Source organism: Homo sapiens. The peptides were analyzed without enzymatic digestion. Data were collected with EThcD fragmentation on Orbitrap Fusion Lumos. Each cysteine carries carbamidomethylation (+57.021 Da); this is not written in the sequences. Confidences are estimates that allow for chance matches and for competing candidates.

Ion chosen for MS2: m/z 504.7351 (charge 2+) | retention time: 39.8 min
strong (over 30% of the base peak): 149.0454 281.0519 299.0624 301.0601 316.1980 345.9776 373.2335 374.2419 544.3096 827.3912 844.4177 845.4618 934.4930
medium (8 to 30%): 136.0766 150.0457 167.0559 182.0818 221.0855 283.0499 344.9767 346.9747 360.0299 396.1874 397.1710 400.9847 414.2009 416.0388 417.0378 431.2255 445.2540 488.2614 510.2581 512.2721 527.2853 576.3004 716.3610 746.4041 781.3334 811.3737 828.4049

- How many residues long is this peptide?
  A total of 9 residues.

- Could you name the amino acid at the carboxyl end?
  Tyrosine, Y.

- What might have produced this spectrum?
  QVADIDGQY - 99%

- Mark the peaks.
  182.0818 (y1 +Y), 781.3334 (y7), 414.2009 (b4), 527.2853 (b5 +I), 827.3912 (b8 +DGQ), 316.1980 (c3 +QVA), 431.2255 (c4 +D), 544.3096 (c5 +I), 716.3610 (c7 +DG), 844.4177 (c8 +Q), 396.1874 (b4-18), 397.1710 (b4-17), 510.2581 (b5-17), 136.0766 (immonium Y)

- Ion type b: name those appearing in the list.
  b4, b5 and b8.

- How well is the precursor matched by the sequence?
  Theoretical m/z = 504.7353, thus error = -0.3 ppm.

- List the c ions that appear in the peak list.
  c3, c4, c5, c7 and c8.

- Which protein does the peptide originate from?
  Catenin beta-1 (CTNNB1, P35222), residues 78 to 86.